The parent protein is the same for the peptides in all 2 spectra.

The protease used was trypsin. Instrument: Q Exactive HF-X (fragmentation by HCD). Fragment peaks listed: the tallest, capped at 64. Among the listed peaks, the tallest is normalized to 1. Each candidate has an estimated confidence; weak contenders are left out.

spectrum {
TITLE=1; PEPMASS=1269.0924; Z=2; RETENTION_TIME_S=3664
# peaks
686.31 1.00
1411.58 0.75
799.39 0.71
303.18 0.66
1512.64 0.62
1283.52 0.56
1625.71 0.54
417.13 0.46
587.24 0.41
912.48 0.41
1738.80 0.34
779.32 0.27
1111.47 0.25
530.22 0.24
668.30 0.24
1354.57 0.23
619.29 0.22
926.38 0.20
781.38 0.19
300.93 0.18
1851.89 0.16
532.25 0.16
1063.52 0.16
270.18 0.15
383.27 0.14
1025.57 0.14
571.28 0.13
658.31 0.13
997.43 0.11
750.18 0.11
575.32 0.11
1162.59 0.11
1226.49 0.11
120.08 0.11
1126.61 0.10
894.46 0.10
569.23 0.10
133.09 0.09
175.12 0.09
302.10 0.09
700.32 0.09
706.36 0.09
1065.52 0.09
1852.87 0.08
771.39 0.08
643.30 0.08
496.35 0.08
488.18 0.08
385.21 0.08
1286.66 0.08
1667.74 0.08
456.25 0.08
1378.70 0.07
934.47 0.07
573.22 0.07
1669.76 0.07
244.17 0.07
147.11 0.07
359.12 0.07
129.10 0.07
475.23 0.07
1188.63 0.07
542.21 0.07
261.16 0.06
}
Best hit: DDADIGVIILTGAGDNAFC[Carbamidomethyl]SGGDQR
Est. probability: 90%
Also possible: none found
Peak annotations:
120.08: F immonium
175.12: y_1
270.18: internal IGV
302.10: b_3
303.18: y_2
383.27: internal IGVI
385.21: internal DIGV
417.13: b_4
475.23: y_4
530.22: b_5
532.25: y_5
569.23: b_6-H2O
587.24: b_6
619.29: y_6
658.31: a_7
668.30: b_7-H2O
686.31: b_7
779.32: y_7
781.38: b_8-H2O
799.39: b_8
894.46: b_9-H2O
912.48: b_9
997.43: y_9
1025.57: b_10
1111.47: y_10
1126.61: b_11
1226.49: y_11
1283.52: y_12
1354.57: y_13
1411.58: y_14
1512.64: y_15
1625.71: y_16
1738.80: y_17
1851.89: y_18

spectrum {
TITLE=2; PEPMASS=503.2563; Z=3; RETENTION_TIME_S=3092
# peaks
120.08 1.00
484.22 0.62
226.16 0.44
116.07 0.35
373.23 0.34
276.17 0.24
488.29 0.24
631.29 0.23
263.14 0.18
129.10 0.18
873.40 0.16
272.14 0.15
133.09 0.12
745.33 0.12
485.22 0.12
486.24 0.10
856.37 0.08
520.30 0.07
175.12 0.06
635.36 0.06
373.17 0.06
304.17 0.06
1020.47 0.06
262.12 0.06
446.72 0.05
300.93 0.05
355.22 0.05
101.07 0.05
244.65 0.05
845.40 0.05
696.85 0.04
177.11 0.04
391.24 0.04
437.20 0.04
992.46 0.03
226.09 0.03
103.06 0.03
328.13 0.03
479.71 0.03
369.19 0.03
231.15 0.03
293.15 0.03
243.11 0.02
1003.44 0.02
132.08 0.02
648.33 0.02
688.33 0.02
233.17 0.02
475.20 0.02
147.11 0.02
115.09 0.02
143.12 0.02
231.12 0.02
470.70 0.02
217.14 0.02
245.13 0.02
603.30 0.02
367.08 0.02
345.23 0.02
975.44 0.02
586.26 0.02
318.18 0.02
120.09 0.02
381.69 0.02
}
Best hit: RDPDFNQFPKFP
Est. probability: 99%
Also possible: none found
Peak annotations:
101.07: Q immonium
116.07: y_1
120.08: F immonium
226.16: internal PK
243.11: internal NQ
244.65: y_4++
245.13: y_2-H2O
262.12: internal FN
263.14: y_2
272.14: b_2
318.18: y_5++
369.19: b_3
373.17: b_6++
373.23: y_3-H2O
391.24: y_3
437.20: b_7++
484.22: b_4
488.29: y_4
520.30: internal FPKF
603.30: a_5
631.29: b_5
635.36: y_5
688.33: b_11-NH3++
696.85: b_11++
745.33: b_6
845.40: a_7
856.37: b_7-NH3
873.40: b_7
1003.44: b_8-NH3
1020.47: b_8

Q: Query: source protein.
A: 1,4-dihydroxy-2-naphthoyl-CoA synthase (menB, A0AAW9K414, Carnobacterium maltaromaticum).

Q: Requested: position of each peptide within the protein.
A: DDADIGVIILTGAGDNAFCSGGDQR (54-78), RDPDFNQFPKFP (262-273).

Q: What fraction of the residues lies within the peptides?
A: The peptides include 37 of the 273 residues of the protein (14%).